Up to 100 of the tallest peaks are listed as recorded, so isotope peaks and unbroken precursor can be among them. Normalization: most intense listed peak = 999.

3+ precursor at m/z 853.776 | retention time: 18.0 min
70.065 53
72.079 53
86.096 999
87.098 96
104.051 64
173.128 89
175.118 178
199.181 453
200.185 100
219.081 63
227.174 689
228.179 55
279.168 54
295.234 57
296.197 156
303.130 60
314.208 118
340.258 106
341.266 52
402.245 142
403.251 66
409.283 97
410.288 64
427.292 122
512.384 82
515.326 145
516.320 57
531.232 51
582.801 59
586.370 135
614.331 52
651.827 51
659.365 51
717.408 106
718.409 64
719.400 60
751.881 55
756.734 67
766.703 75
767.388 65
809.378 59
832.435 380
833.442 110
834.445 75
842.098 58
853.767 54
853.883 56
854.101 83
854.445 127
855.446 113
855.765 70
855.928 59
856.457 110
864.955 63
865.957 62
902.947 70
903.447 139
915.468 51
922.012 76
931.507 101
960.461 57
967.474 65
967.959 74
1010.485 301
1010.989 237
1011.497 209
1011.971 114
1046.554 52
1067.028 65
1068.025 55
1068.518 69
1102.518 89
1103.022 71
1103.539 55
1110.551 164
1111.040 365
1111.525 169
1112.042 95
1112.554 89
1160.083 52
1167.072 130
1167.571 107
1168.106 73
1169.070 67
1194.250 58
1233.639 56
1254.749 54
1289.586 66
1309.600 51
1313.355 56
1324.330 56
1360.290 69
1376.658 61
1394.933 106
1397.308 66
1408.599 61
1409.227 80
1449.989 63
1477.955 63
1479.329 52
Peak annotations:
175.118	y1 +R
402.245	y3 +VQ
515.326	y4 +L
586.370	y5 +A
717.408	y6 +M
832.435	y7 +D
931.507	y8 +V
1233.639	y11 +STN
902.947	y16++
1010.485	y18++ +SQ
1067.028	y19++ +L
1110.551	y20++ +S
1167.072	y21++ +I
227.174	b2 +LL
340.258	b3 +I
427.292	b4 +S
409.283	b4-H2O
855.928	b16-NH3++
199.181	a2
296.197	int LIS-H2O
303.130	int STN
314.208	int LIS
72.079	immonium V
86.096	immonium L/I
104.051	immonium M
87.098	immonium L/I isotope
200.185	a2 isotope
228.179	b2 isotope
403.251	y3 isotope
718.409	y6 isotope
833.442	y7 isotope
834.445	y7 2nd isotope
903.447	y16++ isotope
1010.989	y18++ isotope
1011.497	y18++ 2nd isotope
1167.571	y21++ isotope
Putative IDs:
1. LLISLSQGNRDESTNVDMALVQR | very high, 99%
Share of listed intensity explained: 57%
Backbone bonds with an ion: 13 of 22
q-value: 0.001
Observed mass: 2558.306 Da

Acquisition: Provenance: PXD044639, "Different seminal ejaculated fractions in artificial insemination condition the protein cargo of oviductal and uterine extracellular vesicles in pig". The sample was obtained from Sus scrofa domesticus. Sample details: strain: Large White x Landrace crossbred sows; time: day 6 after onset of estrus or insemination; method: Agilent 6550 Q-TOF, reversed-phase C18, positive ESI, auto MS/MS. Proteins were cut into peptides with trypsin. The fragmentation method was CID.